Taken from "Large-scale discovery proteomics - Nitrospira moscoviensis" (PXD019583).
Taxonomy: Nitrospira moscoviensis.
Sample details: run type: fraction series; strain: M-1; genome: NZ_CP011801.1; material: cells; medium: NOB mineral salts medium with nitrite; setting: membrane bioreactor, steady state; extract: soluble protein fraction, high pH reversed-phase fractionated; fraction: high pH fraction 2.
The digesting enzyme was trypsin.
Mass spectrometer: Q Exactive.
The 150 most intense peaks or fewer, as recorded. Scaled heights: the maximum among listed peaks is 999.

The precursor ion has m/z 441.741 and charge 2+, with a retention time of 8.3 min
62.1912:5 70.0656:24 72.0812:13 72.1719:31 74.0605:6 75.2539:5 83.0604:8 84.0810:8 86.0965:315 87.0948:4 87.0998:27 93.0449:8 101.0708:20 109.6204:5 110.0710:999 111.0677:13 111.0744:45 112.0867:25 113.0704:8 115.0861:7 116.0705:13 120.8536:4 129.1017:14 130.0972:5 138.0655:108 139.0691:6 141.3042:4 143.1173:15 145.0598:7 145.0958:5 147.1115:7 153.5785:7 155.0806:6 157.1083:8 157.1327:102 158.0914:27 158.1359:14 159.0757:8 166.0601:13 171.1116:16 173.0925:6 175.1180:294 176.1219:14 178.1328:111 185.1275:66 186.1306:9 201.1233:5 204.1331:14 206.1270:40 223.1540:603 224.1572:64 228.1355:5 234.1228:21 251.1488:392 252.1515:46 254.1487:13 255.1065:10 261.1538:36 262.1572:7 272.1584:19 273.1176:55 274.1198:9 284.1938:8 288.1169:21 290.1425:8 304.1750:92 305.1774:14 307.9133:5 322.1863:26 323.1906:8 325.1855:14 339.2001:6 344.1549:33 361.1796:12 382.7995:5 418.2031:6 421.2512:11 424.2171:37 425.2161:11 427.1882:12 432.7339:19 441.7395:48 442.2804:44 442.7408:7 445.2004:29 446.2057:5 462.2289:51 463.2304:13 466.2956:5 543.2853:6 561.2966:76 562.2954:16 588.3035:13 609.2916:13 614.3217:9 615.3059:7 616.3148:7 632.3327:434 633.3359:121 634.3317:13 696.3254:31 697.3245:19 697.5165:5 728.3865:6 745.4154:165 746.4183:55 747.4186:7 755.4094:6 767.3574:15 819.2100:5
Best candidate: HLAVTADR - near certain
Modified residues: none
Theoretical neutral mass: 881.4719 Da
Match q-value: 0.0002
Protein match: CBS domain-containing protein (NITMOv2_1283, A0A0K2G9R5)
Position in protein: 257-264
Taxon: Nitrospira moscoviensis
Fragment ions: 72.08 (imm V), 74.06 (imm T), 86.10 (imm L/I), 87.10 (imm L/I iso1), 110.07 (imm H), 111.07 (imm H iso1), 112.09 (imm R-NH3), 143.12 (internal AV-CO), 145.10 (internal TA-CO), 155.08 (internal TA-H2O), 157.11 (y1-H2O), 157.13 (internal LA-CO), 158.09 (y1-NH3), 158.14 (internal LA-CO iso1), 171.11 (internal AV), 173.09 (internal TA), 175.12 (y1), 176.12 (y1 iso1), 185.13 (internal LA), 186.13 (internal LA iso1), 201.12 (internal VT), 223.15 (a2), 224.16 (a2 iso1), 251.15 (b2), 252.15 (b2 iso1), 254.15 (internal AVT-H2O), 272.16 (internal AVT), 273.12 (y2-NH3), 274.12 (y2-NH3 iso1), 284.19 (internal LAV), 288.12 (internal TAD), 290.14 (y2), 304.18 (b3-H2O), 305.18 (b3-H2O iso1), 322.19 (b3), 323.19 (b3 iso1), 344.15 (y3-NH3), 361.18 (y3), 421.25 (b4), 432.73 (p-H2O 2+), 441.74 (p 2+), 445.20 (y4-NH3), 446.21 (y4-NH3 iso1), 462.23 (y4), 463.23 (y4 iso1), 543.29 (y5-H2O), 561.30 (y5), 562.30 (y5 iso1), 614.32 (y6-H2O), 615.31 (y6-NH3), 632.33 (y6), 633.34 (y6 iso1), 728.39 (y7-NH3), 745.42 (y7), 746.42 (y7 iso1), 747.42 (y7 iso2)